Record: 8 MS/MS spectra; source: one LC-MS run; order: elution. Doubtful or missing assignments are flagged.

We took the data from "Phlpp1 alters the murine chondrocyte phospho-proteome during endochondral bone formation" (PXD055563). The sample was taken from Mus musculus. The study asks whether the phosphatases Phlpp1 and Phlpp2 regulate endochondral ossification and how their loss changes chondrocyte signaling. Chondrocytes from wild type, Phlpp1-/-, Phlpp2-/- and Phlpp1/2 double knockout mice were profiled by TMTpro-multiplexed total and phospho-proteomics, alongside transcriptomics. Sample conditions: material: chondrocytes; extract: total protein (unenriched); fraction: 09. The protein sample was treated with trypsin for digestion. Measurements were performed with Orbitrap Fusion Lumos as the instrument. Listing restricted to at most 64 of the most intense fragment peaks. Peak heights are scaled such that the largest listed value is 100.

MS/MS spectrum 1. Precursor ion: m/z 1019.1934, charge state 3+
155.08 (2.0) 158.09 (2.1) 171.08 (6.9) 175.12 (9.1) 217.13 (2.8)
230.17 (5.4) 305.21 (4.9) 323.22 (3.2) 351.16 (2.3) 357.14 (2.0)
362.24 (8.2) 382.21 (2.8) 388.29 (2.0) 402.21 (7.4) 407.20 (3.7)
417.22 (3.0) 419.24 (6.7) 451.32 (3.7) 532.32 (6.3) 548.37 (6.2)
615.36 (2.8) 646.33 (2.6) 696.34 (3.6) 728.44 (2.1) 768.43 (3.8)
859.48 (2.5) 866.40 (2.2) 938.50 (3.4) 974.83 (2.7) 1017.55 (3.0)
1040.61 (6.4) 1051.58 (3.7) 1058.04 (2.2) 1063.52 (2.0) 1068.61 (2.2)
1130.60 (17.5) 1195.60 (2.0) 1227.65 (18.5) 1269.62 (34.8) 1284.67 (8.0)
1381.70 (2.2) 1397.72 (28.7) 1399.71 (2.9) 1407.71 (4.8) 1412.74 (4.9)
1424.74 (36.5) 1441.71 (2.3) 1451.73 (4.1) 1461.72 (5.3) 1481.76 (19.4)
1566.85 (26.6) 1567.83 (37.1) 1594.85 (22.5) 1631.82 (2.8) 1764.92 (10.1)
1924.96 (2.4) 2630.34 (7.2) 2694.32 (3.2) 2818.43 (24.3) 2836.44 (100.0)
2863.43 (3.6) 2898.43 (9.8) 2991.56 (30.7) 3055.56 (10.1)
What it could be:
  (tmtpro)-GPP(ox)GRP(ox)GLP(ox)GADGLP(ox)GP(ox)P(ox)GTMLMLPFR 0.35
  anything else 0.65
Annotated peaks:
  158.09 y1-NH3
  175.12 y1
  305.21 whole tag
  357.14 int(P(ox)GAD)
  362.24 b1
  402.21 y3-NH3
  419.24 y3
  532.32 y4
  646.33 y11^2
  768.43 b5-NH3
  938.50 b7-NH3
  1040.61 a8
  1051.58 b8-NH3
  1068.61 b8
  1407.71 b12-NH3
  1424.74 b12
  1461.72 y13
  1481.76 b13
  1566.85 a14
  1594.85 b14
  1631.82 y15
  1764.92 b16
  2694.32 y26
  2863.43 b26-H2O
  3055.56 p

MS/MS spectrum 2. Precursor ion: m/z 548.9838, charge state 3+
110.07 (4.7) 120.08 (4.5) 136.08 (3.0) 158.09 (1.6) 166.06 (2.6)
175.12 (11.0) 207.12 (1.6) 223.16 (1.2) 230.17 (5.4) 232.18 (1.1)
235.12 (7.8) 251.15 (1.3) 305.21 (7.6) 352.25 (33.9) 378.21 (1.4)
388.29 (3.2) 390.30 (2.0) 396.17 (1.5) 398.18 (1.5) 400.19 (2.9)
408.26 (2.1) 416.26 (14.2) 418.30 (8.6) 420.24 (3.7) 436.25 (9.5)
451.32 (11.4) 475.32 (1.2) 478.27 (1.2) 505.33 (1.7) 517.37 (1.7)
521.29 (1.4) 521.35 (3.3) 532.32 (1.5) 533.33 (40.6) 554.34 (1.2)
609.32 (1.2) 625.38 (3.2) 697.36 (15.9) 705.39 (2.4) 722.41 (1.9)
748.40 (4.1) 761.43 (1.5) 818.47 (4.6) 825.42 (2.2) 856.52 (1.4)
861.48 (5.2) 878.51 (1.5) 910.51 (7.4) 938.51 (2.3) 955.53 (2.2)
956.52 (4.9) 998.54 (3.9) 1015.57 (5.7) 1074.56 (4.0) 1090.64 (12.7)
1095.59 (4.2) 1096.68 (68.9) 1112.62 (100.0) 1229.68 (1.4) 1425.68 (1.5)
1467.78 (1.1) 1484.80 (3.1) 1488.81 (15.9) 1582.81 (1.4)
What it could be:
  (tmtpro)-LDPHLVLDQLR and a sodium ion in place of a proton (+21.982 Da), position not fixed by the fragments 0.90
Annotated peaks:
  110.07 H immonium
  158.09 y1-NH3
  175.12 y1
  207.12 int(PH-CO)
  223.16 int(HL-CO)
  235.12 int(PH)
  251.15 int(HL)
  305.21 whole tag
  390.30 a1
  416.26 y3
  418.30 b1
  505.33 a2
  533.33 b2
  697.36 int(PHLVLD(na))
  748.40 y6-NH3
  861.48 y7-NH3
  878.51 y7
  998.54 y8-NH3
  1015.57 y8
  1095.59 y9-NH3
  1112.62 y9
  1229.68 b8

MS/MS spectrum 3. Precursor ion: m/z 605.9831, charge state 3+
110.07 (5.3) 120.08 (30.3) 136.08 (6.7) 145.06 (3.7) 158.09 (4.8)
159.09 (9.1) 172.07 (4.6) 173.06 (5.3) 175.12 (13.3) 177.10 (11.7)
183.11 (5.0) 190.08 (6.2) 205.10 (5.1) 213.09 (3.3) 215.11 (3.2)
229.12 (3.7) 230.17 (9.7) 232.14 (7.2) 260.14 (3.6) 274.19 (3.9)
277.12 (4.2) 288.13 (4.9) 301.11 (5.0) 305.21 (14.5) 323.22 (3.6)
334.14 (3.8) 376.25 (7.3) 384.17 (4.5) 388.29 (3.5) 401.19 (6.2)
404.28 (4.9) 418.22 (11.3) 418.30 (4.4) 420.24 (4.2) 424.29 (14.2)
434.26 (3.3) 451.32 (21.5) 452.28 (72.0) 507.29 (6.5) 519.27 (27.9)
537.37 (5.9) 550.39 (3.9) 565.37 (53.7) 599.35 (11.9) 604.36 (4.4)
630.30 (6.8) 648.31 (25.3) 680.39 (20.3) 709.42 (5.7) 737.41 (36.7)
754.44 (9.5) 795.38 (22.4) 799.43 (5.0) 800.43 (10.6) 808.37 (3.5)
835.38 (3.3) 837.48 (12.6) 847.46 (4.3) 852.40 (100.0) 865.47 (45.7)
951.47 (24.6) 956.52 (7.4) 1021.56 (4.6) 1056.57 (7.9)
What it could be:
  (tmtpro)-FLN(deam)GQVGFETWGR 0.99
Annotated peaks:
  120.08 F immonium
  145.06 int(N(deam)G-CO)
  158.09 y1-NH3
  159.09 W immonium
  173.06 int(N(deam)G)
  175.12 y1
  177.10 int(GF-CO)
  205.10 int(GF)
  215.11 y2-NH3
  229.12 int(LN(deam))
  232.14 y2
  260.14 y4^2
  277.12 int(FE)
  288.13 int(TW)
  301.11 int(N(deam)GQ)
  305.21 whole tag
  334.14 int(GFE)
  401.19 y3-NH3
  418.22 y3
  424.29 a1
  452.28 b1
  519.27 y4
  537.37 a2
  565.37 b2
  630.30 y5-H2O
  648.31 y5
  680.39 b3
  709.42 a4
  737.41 b4
  795.38 y6
  835.38 y7-NH3
  837.48 a5
  847.46 b5-H2O
  852.40 y7
  865.47 b5
  951.47 y8
  1021.56 b7

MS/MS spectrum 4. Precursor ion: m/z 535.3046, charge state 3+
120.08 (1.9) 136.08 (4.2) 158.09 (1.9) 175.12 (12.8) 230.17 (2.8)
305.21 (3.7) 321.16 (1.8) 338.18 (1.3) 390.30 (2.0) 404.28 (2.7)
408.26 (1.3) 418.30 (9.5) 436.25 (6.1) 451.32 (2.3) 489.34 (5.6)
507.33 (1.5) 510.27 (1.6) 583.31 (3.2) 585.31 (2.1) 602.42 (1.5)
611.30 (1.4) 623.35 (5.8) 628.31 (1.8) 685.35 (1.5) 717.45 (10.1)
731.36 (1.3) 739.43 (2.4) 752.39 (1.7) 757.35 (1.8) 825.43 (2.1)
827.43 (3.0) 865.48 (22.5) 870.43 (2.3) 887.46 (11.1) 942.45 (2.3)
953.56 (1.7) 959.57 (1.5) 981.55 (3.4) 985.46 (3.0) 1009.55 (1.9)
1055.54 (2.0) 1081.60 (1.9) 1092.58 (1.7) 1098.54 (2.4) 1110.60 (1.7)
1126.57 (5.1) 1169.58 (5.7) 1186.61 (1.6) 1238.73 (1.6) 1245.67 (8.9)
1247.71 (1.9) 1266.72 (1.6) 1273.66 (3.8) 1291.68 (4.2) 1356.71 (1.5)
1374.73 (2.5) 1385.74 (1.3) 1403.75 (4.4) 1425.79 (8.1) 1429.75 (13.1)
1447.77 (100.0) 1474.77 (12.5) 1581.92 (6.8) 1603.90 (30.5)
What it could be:
  (tmtpro)-LALDLEIATYR with a sodium ion in place of a proton (+21.982 Da); the site is not settled 0.80
  (tmtpro)-LALDIEIATYR with a sodium ion in place of a proton (+21.982 Da); the site is not settled 0.05
Leucine and isoleucine cannot be told apart here.
Annotated peaks under the best match:
  136.08 Y immonium
  158.09 y1-NH3
  175.12 y1
  305.21 whole tag
  321.16 y2-NH3
  338.18 y2
  390.30 a1
  418.30 b1
  489.34 b2
  510.27 y4
  602.42 b3
  623.35 y5
  739.43 b4
  752.39 y6
  865.48 y7
  953.56 a6
  981.55 b6
  985.46 y8-NH3
  1098.54 y9-NH3
  1169.58 y10-NH3
  1186.61 y10
  1238.73 a9
  1266.72 b9
  1603.90 p

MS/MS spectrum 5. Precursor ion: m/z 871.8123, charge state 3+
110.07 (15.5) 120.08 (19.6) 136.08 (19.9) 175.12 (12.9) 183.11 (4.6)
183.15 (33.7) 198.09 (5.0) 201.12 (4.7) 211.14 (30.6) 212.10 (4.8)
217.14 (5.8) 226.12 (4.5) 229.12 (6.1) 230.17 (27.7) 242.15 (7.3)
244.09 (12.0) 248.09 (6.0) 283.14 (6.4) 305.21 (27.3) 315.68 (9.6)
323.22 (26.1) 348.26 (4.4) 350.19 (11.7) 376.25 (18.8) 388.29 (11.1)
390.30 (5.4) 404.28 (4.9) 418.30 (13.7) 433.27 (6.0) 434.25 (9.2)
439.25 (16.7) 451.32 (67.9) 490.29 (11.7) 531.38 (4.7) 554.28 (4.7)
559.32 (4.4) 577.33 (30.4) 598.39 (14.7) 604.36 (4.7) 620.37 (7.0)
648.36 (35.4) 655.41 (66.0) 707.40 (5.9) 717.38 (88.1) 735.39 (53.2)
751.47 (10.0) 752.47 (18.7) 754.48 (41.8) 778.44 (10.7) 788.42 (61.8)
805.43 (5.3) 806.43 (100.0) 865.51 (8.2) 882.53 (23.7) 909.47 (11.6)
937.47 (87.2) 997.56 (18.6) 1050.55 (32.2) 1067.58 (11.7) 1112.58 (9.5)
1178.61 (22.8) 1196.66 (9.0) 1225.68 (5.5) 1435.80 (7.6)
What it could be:
  (tmtpro)-AGGSASAMLQPLLDN(deam)QVGFK(tmtpro) 0.99
Annotated peaks:
  120.08 F immonium
  183.15 int(PL-CO)
  201.12 int(LD-CO)
  211.14 int(PL)
  226.12 int(QP)
  229.12 int(LD)
  242.15 int(LQ)
  244.09 int(N(deam)Q)
  305.21 whole tag
  348.26 a1
  376.25 b1
  433.27 b2
  439.25 int(PLLD)
  451.32 y1
  490.29 b3
  554.28 int(PLLDN(deam))
  559.32 b4-H2O
  577.33 b4
  598.39 y2
  620.37 a5
  648.36 b5
  655.41 y3
  707.40 a6
  717.38 b6-H2O
  735.39 b6
  754.48 y4
  778.44 a7
  788.42 b7-H2O
  806.43 b7
  865.51 y5-NH3
  882.53 y5
  909.47 a8
  937.47 b8
  997.56 y6
  1050.55 b9
  1112.58 y7
  1178.61 b10
  1225.68 y8
  1435.80 y10

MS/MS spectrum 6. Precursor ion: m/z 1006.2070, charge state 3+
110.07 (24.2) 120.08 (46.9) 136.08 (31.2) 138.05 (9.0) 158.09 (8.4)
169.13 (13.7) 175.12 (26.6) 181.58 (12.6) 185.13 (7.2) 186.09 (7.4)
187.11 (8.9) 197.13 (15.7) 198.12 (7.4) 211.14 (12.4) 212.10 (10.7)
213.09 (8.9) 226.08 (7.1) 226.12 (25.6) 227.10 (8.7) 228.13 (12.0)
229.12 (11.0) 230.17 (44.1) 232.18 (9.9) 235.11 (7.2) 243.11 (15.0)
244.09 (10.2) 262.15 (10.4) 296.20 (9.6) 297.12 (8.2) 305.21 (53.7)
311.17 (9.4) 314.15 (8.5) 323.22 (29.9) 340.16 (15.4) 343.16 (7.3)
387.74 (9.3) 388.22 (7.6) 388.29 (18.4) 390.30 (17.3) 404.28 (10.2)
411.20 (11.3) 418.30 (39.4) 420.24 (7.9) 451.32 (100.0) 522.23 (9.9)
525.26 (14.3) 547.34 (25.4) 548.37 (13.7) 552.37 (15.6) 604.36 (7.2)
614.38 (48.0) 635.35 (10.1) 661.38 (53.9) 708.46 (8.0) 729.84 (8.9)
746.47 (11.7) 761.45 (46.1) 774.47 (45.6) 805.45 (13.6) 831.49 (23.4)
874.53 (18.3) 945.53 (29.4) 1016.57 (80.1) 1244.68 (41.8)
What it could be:
  (tmtpro)-LENLGNALDVMEPQNAQLFYK(tmtpro) isolated at M+1 0.85
  (tmtpro)-LENLGNALDVMEPQN(deam)AQLFYK(tmtpro) 0.05
The 1 Da shift has two readings: isotope or deamidation.
Annotated peaks under the best match:
  120.08 F immonium
  136.08 Y immonium
  158.09 int(NA-CO)
  185.13 int(AL)
  186.09 int(NA)
  198.12 int(PQ-CO)
  226.08 int(EN-H2O)
  226.12 int(PQ)
  227.10 int(EP)
  228.13 int(NL)
  229.12 int(LD)
  243.11 int(QN)
  244.09 int(EN)
  305.21 whole tag
  314.15 int(QNA)
  340.16 int(PQN)
  390.30 a1
  411.20 int(PQNA)
  418.30 b1
  451.32 y1
  547.34 b2
  614.38 y2
  661.38 b3
  746.47 a4
  761.45 y3
  774.47 b4
  831.49 b5
  874.53 y4
  945.53 b6
  1016.57 b7
  1244.68 b9

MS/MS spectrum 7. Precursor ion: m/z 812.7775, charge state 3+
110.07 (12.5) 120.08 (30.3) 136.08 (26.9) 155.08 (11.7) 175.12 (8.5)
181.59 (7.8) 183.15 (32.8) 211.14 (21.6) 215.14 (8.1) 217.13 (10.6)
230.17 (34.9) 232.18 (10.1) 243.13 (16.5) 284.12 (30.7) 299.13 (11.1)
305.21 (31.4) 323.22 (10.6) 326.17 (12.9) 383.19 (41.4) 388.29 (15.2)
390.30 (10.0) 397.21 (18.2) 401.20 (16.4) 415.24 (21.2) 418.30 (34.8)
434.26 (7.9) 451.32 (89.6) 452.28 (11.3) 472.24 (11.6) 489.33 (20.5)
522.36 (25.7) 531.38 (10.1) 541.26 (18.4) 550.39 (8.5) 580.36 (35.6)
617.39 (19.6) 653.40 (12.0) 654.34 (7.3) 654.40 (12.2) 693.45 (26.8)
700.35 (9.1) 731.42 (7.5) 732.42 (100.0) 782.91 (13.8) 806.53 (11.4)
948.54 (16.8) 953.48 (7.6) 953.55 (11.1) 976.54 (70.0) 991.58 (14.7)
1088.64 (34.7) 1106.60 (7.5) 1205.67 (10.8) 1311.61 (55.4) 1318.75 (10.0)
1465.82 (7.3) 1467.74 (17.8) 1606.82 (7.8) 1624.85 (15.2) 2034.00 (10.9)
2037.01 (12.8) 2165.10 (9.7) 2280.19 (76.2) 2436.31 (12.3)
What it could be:
  (tmtpro)-FSTETTFLVDK(tmtpro)YEIL with a sodium ion in place of a proton (+21.982 Da) (unlocalised) 0.40
  anything else 0.60
Annotated peaks:
  120.08 F immonium
  136.08 Y immonium
  305.21 whole tag
  452.28 b1
  953.48 b6-H2O
  1106.60 y6
  1205.67 y7
  1318.75 y8
  1465.82 y9
  1467.74 b10
  2436.31 p

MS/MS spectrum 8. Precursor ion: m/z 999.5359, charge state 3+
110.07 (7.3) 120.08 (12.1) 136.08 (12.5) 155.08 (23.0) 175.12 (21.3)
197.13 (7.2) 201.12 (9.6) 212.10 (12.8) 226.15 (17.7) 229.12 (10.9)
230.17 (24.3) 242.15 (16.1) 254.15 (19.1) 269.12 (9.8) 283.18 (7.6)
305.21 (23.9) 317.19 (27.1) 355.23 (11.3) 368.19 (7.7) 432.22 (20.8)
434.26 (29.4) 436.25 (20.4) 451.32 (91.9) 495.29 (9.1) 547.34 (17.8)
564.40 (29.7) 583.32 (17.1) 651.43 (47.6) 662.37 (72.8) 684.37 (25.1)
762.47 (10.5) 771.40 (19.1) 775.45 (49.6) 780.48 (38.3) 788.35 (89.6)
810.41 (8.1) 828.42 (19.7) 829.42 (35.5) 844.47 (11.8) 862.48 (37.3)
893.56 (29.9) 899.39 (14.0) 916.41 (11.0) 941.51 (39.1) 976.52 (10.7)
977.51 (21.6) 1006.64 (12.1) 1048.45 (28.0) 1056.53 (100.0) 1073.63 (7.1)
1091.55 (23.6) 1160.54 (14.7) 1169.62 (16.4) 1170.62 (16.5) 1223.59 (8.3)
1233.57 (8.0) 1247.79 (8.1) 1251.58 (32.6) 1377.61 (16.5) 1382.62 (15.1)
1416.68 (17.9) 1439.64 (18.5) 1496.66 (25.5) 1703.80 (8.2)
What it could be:
  (tmtpro)-ELDLSNN(deam)C(cam)MGGPGVLQLLESLK(tmtpro) 0.55
  (tmtpro)-ELDLSN(deam)NC(cam)MGGPGVLQLLESLK(tmtpro) 0.45
The doubt is over which residue is modified.
Annotated peaks under the best match:
  155.08 int(GP)
  201.12 int(LS)
  212.10 int(GGP)
  229.12 int(LD)
  242.15 int(LQ)
  254.15 int(PGV)
  269.12 int(GGPG)
  305.21 whole tag
  355.23 int(LQL)
  434.26 b1
  451.32 y1
  495.29 int(PGVLQ)
  547.34 b2
  564.40 y2
  651.43 y3
  662.37 b3
  762.47 y4-H2O
  775.45 b4
  780.48 y4
  844.47 b5-H2O
  862.48 b5
  893.56 y5
  976.52 b6
  1006.64 y6
  1091.55 b7
  1223.59 a8
  1233.57 b8-H2O
  1247.79 y8
  1251.58 b8
  1382.62 b9
  1439.64 b10
  1496.66 b11